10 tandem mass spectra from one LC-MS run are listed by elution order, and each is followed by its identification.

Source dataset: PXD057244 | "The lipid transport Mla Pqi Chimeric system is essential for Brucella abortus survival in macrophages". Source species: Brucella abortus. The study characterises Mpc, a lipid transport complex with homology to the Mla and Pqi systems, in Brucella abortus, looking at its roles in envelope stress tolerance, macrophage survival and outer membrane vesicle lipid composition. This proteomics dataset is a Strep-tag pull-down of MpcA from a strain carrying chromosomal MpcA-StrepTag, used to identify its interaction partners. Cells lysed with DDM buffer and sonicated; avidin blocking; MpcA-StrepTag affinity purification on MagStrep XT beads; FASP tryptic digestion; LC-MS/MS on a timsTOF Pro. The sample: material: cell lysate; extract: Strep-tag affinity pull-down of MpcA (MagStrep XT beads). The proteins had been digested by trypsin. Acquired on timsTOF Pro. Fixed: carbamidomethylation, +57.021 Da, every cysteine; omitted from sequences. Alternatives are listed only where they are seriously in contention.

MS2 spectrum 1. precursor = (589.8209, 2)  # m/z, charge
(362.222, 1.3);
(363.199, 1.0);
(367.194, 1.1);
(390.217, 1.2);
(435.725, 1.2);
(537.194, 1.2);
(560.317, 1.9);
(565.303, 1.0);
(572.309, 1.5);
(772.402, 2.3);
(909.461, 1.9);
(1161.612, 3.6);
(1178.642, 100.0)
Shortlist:
  LRHPDNLTGR, probable
Modifications: none | Organism: Brucella abortus | Residues the ladder does not order: L1-R2, P4-D5, L7-R10
Marked peaks: 367.194 = b6++, 560.317 = y5+, 772.402 = y7+, 909.461 = y8+, 1178.642 = p+

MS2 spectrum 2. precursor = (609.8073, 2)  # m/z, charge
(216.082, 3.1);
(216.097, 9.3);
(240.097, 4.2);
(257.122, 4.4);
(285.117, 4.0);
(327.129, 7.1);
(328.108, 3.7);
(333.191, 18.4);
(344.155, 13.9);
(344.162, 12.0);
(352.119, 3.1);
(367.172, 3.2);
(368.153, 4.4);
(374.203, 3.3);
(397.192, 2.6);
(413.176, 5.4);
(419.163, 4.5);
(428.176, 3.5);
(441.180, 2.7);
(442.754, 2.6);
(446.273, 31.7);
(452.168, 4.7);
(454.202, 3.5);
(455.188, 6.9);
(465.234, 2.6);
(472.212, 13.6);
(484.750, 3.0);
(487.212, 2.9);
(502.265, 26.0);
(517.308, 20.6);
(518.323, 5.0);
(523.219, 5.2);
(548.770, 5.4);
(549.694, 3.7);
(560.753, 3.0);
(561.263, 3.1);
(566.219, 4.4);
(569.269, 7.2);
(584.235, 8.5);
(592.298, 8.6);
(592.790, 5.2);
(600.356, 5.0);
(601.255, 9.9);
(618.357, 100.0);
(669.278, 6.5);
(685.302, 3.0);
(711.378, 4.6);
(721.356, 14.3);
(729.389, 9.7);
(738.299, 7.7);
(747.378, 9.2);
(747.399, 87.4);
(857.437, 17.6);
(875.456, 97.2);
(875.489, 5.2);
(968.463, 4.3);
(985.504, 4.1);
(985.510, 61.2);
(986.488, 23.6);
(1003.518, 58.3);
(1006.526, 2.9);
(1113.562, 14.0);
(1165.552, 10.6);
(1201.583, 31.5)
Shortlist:
  SQQQETALSAR, secure
Modifications: none | Organism: Brucella abortus | Residues the ladder does not order: S1-Q2, S9-R11
Marked peaks: 216.097 = b2+, 257.122 = QQ internal, 327.129 = b3-NH3+, 333.191 = y3+, 344.155 = b3+, 374.203 = y7++, 446.273 = y4+, 454.202 = b4-H2O+, 455.188 = b4-NH3+, 472.212 = b4+, 487.212 = QQET internal, 502.265 = y9++, 517.308 = y5+, 584.235 = b5-NH3+, 601.255 = b5+, 618.357 = y6+, 729.389 = y7-H2O+, 747.399 = y7+, 857.437 = y8-H2O+, 875.456 = y8+, 985.504 = y9-H2O+, 986.488 = y9-NH3+, 1003.518 = y9+, 1113.562 = y10-H2O+

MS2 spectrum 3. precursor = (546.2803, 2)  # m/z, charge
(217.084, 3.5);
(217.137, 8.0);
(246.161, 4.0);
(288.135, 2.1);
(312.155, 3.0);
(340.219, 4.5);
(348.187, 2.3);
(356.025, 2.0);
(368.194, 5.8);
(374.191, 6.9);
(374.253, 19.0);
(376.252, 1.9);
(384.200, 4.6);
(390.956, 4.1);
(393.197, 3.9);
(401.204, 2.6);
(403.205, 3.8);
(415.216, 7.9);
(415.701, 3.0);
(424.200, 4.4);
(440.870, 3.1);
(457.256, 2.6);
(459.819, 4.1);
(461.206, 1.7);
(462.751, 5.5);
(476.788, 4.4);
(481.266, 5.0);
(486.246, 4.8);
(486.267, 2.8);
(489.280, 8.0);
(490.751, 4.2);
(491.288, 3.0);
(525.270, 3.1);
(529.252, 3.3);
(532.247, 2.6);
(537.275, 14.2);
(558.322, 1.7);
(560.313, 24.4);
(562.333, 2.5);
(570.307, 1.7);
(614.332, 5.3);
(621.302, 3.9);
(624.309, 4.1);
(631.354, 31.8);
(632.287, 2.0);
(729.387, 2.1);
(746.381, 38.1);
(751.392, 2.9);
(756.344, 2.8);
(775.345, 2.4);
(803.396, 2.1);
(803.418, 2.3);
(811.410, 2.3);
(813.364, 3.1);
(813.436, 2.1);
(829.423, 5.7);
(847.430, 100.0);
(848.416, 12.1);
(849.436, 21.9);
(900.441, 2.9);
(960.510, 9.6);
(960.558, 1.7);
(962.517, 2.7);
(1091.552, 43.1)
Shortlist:
  MLTDAADKAR, secure
Modifications: none | Organism: Brucella abortus | Residues the ladder does not order: A9-R10
Marked peaks: 217.084 = TD internal, 217.137 = a2+, 246.161 = y2+, 374.253 = y3+, 401.204 = LTDA internal, 415.216 = y8-H2O++, 415.701 = y8-NH3++, 461.206 = b4+, 489.280 = y4+, 532.247 = b5+, 537.275 = p-H2O++, 560.313 = y5+, 614.332 = y6-NH3+, 631.354 = y6+, 746.381 = y7+, 829.423 = y8-H2O+, 847.430 = y8+, 960.510 = y9+, 1091.552 = p+

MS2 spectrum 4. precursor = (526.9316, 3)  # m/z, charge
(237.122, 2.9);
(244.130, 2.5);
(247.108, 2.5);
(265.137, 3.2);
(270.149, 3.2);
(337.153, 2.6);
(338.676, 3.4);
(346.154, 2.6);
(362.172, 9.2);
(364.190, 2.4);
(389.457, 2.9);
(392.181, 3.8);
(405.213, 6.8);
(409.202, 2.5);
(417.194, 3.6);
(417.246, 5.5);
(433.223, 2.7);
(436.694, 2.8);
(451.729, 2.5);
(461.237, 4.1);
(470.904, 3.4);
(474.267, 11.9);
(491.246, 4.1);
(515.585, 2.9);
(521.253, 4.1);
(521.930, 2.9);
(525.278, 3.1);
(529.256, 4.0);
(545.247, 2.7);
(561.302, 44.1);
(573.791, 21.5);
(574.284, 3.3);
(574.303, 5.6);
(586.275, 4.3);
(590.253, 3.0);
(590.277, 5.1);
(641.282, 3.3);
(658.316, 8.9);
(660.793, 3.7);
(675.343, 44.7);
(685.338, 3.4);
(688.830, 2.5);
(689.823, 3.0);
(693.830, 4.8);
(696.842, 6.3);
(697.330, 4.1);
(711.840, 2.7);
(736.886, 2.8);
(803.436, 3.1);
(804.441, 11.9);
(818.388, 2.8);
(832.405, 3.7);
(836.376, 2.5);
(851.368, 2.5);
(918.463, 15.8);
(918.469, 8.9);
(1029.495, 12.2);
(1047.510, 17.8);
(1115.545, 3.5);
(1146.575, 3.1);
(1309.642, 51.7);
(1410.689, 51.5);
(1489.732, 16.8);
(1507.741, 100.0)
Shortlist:
  APTYVEDKNSGELR, secure
Modifications: none | Organism: Brucella abortus | Residues the ladder does not order: E12-R14
Marked peaks: 244.130 = DK internal, 270.149 = b3+, 362.172 = PTY internal, 364.190 = TYV internal, 392.181 = YVE internal, 417.246 = y3+, 461.237 = PTYV internal, 470.904 = y12+++, 474.267 = y4+, 521.253 = p-NH3+++, 561.302 = y5+, 573.791 = y10++, 658.316 = y6-NH3+, 675.343 = y6+, 693.830 = b13-H2O++, 696.842 = y12-H2O++, 697.330 = y12-NH3++, 803.436 = y7+, 918.463 = y8+, 1029.495 = y9-H2O+, 1047.510 = y9+, 1146.575 = y10+, 1309.642 = y11+, 1410.689 = y12+, 1489.732 = y13-H2O+, 1507.741 = y13+

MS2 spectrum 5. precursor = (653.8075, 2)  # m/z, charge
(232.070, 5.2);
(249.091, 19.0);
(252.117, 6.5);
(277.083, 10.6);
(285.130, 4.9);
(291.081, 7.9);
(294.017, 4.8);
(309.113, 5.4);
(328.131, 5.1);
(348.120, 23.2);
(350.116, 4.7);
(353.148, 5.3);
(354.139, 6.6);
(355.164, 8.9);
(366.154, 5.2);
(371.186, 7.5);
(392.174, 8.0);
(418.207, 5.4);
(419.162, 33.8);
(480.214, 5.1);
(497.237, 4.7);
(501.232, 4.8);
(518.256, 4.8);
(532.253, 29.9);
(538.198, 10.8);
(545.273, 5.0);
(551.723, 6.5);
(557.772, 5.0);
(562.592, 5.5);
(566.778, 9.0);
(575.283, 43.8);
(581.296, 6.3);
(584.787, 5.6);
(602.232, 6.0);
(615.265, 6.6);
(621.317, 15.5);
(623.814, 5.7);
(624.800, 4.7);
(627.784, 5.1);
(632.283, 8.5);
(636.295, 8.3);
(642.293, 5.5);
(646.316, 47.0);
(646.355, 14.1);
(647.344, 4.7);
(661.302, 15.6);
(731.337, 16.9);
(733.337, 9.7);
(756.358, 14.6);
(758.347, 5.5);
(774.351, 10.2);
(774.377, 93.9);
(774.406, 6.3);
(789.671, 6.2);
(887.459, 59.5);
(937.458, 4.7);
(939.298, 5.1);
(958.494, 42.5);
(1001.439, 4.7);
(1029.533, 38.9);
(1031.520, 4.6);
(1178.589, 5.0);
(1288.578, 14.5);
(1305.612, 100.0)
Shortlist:
  M(ox)EAALQAGDLDR at M+1, probable
Modifications: oxidation on M1 | Residues the ladder does not order: M1-E2, D9-R12
Marked peaks: 249.091 = a2+, 277.083 = b2+, 348.120 = b3+, 355.164 = b4-CH4SO+, 419.162 = b4+, 501.232 = y4-NH3+, 518.256 = y4+, 532.253 = b5+, 575.283 = y5+, 642.293 = b6-H2O+, 646.316 = y6+, 731.337 = b7+, 756.358 = y7-H2O+, 774.377 = y7+, 887.459 = y8+, 958.494 = y9+, 1029.533 = y10+, 1305.612 = p+

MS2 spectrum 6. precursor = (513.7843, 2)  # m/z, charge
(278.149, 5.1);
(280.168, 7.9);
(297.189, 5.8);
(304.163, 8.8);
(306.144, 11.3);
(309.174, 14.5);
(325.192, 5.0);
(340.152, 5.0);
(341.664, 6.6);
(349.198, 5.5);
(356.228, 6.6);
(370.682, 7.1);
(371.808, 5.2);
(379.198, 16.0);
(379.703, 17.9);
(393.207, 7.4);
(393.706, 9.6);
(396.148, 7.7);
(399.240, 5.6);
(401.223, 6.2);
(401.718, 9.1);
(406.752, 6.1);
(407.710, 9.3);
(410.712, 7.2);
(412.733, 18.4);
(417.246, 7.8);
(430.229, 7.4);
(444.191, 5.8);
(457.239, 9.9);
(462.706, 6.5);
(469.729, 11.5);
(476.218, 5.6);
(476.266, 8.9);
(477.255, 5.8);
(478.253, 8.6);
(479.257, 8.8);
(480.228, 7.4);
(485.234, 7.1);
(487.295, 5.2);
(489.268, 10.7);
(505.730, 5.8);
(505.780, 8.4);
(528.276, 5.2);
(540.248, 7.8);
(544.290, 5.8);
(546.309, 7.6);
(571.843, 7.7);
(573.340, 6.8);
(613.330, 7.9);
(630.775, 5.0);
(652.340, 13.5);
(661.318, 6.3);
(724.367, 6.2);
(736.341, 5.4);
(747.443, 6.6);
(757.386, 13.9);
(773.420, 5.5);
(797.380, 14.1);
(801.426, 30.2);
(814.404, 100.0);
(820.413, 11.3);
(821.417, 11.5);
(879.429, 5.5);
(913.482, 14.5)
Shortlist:
  IVGPDQLER, secure
Modifications: none | Organism: Brucella abortus | Residues the ladder does not order: P4-Q6, E8-R9
Marked peaks: 304.163 = y2+, 370.682 = y6-NH3++, 379.198 = y6++, 399.240 = y3-H2O+, 407.710 = y7++, 417.246 = y3+, 457.239 = y8++, 528.276 = y4-NH3+, 757.386 = y6+, 797.380 = y7-NH3+, 814.404 = y7+, 913.482 = y8+

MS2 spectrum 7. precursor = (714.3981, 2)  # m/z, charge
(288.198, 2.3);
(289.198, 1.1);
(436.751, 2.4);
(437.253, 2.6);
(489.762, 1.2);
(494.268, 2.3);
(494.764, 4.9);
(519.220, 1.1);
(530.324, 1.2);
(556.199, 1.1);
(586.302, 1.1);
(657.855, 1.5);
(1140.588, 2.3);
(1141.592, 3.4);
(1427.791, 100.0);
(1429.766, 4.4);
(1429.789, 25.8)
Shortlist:
  LVLDDGREIEIR, probable
Modifications: none | Organism: Brucella abortus | Residues the ladder does not order: V2-D4, G6-E8, I9-E10, I11-R12
Marked peaks: 288.198 = y2+, 436.751 = y7++, 437.253 = y7++ isotope, 494.268 = y8++, 530.324 = y4+, 657.855 = y11++, 1140.588 = b10+, 1427.791 = p+

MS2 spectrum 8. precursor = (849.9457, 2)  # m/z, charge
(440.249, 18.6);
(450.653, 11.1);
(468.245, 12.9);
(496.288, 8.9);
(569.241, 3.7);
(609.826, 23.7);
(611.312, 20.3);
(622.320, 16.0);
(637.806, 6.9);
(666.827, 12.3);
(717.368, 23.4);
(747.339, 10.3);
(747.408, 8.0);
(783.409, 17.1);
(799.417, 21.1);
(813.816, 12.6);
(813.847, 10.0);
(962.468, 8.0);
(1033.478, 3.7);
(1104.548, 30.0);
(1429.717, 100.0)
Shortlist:
  VAVPDIAAYDAFYKR, probable
Modifications: none | Organism: Brucella abortus | Residues the ladder does not order: V1-V3, D5-I6, D10-R15
Marked peaks: 468.245 = PDIAA internal, 666.827 = y11++, 799.417 = y6+, 962.468 = y7+, 1104.548 = y9+, 1429.717 = y12+

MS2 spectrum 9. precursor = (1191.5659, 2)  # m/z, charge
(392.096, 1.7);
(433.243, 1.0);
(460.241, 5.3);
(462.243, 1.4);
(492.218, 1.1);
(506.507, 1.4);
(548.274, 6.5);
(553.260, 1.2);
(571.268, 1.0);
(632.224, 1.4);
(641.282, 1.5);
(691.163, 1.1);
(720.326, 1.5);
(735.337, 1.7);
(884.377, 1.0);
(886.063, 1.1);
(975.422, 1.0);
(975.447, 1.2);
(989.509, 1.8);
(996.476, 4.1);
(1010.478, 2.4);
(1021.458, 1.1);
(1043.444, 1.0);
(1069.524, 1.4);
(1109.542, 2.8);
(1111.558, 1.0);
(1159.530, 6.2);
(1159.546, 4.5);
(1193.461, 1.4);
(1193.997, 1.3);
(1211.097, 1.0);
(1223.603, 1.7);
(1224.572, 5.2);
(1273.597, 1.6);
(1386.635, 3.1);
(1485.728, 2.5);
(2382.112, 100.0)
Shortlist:
  VGYIDGEYVLNPNIDEMPESK, probable
Modifications: none | Organism: Brucella abortus | Residues the ladder does not order: V1-I4, G6-Y8, P12-D15, E16-M17, P18-K21
Marked peaks: 433.243 = b4+, 460.241 = y4+, 548.274 = b5+, 571.268 = y10-H2O++, 720.326 = y6+, 975.447 = y17++, 996.476 = b9+, 1109.542 = b10+, 1159.530 = y10+, 1223.603 = b11+, 1273.597 = y11+, 1386.635 = y12+, 1485.728 = y13+, 2382.112 = p+

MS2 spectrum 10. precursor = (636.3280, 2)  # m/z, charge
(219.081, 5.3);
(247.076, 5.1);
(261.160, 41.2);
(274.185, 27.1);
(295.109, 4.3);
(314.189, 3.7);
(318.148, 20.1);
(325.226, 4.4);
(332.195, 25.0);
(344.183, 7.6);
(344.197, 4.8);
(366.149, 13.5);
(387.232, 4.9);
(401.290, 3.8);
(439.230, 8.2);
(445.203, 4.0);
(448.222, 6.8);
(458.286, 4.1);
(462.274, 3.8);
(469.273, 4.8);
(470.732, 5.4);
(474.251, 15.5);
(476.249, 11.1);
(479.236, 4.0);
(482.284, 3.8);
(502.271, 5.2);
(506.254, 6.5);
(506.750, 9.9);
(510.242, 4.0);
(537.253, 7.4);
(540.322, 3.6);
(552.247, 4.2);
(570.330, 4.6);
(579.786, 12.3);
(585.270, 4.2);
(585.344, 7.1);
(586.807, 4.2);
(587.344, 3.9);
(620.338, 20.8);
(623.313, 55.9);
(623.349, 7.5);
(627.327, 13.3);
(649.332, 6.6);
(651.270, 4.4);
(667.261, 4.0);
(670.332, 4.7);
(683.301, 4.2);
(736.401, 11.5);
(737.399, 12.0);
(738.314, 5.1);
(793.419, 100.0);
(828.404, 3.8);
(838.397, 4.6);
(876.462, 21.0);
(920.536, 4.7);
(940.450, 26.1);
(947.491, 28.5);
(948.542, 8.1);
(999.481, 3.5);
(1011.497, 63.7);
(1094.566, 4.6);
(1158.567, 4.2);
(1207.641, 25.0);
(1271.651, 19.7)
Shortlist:
  LFAM(ox)GLFSDVR, secure
Modifications: oxidation on M4 | Organism: Brucella abortus | Residues the ladder does not order: S8-D9, V10-R11
Marked peaks: 219.081 = AM(ox) internal, 261.160 = b2+, 274.185 = y2+, 314.189 = b3-H2O+, 318.148 = M(ox)GL internal, 332.195 = b3+, 366.149 = FAM(ox) internal, 470.732 = y8++, 474.251 = y9-CH4SO++, 476.249 = y4+, 479.236 = b4+, 506.254 = y9++, 579.786 = y10++, 585.344 = b6-CH4SO+, 623.313 = y5+, 627.327 = p-H2O++, 649.332 = b6+, 736.401 = y6+, 793.419 = y7+, 876.462 = y8-CH4SO+, 940.450 = y8+, 947.491 = y9-CH4SO+, 1011.497 = y9+, 1094.566 = y10-CH4SO+, 1158.567 = y10+, 1271.651 = p+